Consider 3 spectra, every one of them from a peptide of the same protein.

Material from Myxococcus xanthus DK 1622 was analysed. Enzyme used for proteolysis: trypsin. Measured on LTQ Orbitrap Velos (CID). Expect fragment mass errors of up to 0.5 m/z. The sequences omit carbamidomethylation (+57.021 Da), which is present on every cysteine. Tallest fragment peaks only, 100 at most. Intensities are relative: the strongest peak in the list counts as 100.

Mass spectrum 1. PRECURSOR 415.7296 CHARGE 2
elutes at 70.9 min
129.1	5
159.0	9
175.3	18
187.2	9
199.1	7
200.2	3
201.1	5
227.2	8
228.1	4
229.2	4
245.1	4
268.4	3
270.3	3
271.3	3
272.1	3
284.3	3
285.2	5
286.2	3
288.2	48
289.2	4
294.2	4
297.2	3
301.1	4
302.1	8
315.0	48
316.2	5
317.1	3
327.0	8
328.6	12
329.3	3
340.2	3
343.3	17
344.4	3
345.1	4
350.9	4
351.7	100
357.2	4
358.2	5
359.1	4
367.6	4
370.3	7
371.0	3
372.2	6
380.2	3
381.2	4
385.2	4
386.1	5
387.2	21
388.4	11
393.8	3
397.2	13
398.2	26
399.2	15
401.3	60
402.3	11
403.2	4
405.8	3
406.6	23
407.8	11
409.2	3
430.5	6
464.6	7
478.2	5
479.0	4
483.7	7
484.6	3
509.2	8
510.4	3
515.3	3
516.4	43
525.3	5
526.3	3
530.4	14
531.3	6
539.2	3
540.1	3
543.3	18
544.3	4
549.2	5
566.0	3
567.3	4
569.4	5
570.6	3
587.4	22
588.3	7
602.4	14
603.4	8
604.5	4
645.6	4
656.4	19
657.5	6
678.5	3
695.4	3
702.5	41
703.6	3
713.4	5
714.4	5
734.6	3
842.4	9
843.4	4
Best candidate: GAWDIIR, almost certain
Assignments: 175.3 is y1 +R; 288.2 is y2 +I; 401.3 is y3 +I; 516.4 is y4 +D; 702.5 is y5 +W; 351.7 is y5²⁺; 387.2 is y6²⁺ +A; 129.1 is b2 +GA; 315.0 is b3 +W; 543.3 is b5 +DI; 656.4 is b6 +I; 297.2 is b3-H2O; 525.3 is b5-H2O; 406.6 is precursor-H2O²⁺; 159.0 is imm. W; 402.3 is y3 isotope; 544.3 is b5 isotope; 657.5 is b6 isotope; 703.6 is y5 isotope

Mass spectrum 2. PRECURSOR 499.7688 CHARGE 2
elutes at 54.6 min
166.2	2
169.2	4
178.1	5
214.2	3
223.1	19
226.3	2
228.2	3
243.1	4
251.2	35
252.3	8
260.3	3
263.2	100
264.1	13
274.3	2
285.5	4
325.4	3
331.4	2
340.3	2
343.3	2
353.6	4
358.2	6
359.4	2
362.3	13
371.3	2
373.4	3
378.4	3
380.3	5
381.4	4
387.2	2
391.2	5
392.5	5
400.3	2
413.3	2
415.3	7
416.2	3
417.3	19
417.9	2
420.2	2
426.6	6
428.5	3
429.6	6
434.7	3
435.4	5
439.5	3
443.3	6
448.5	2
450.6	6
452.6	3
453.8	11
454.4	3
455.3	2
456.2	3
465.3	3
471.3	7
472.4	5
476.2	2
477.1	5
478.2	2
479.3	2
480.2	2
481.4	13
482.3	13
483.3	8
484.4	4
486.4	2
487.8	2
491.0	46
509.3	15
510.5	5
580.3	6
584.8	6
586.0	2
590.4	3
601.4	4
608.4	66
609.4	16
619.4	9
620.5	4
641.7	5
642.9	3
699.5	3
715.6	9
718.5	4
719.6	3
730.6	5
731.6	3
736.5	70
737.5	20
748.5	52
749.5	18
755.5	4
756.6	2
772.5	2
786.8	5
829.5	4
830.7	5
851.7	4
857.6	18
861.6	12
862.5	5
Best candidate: HLEEVKPF, almost certain
Assignments: 166.2 is y1 +F; 263.2 is y2 +P; 391.2 is y3 +K; 619.4 is y5 +EV; 748.5 is y6 +E; 861.6 is y7 +L; 251.2 is b2 +HL; 380.3 is b3 +E; 509.3 is b4 +E; 608.4 is b5 +V; 736.5 is b6 +K; 417.3 is b7²⁺ +P; 601.4 is y5-H2O; 362.3 is b3-H2O; 590.4 is b5-H2O; 718.5 is b6-H2O; 223.1 is a2; 491.0 is precursor-H2O²⁺; 510.5 is b4 isotope; 609.4 is b5 isotope; 620.5 is y5 isotope; 737.5 is b6 isotope; 749.5 is y6 isotope; 862.5 is y7 isotope

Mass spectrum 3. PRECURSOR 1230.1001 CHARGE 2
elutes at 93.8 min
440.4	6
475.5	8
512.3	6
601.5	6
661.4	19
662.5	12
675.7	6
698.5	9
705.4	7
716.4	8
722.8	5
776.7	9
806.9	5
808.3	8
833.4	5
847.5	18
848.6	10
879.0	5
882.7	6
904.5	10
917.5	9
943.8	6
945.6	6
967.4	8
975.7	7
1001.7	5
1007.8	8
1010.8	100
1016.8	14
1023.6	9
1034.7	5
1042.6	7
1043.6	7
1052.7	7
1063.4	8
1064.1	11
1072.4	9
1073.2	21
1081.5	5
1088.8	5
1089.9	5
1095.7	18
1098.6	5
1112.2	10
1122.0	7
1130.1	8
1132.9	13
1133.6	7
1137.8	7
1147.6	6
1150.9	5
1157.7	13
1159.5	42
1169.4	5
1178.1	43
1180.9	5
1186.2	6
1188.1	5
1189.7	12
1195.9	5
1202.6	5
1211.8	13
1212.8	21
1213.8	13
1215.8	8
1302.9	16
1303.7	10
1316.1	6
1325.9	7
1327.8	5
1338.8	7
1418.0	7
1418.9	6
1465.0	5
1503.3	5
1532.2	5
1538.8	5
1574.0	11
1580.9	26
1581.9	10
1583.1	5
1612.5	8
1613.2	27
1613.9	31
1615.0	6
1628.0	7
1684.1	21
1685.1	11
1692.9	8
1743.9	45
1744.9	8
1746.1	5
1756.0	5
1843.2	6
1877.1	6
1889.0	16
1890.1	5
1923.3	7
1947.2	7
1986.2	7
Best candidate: VVAGEDPITHLGLDYYGDDLPLS, almost certain
Assignments: 716.4 is y7; 1042.6 is y9 +YY; 1157.7 is y10 +D; 1327.8 is y12 +GL; 1889.0 is y17; 1095.7 is y20²⁺ +GED; 1189.7 is b12; 1302.9 is b13 +L; 1418.0 is b14 +D; 1580.9 is b15 +Y; 1743.9 is b16 +Y; 1178.1 is b22²⁺; 698.5 is y7-H2O; 1001.7 is b10-H2O; 1303.7 is b13 isotope; 1418.9 is b14 isotope; 1581.9 is b15 isotope; 1744.9 is b16 isotope; 1890.1 is y17 isotope

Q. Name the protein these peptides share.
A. Myo-inositol-1-phosphate synthase (MXAN_0452, Q1DF51).

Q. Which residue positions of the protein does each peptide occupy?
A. GAWDIIR (80-86), HLEEVKPF (103-110), VVAGEDPITHLGLDYYGDDLPLS (421-443).

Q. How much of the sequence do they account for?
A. They cover 38 of 444 residues (9%).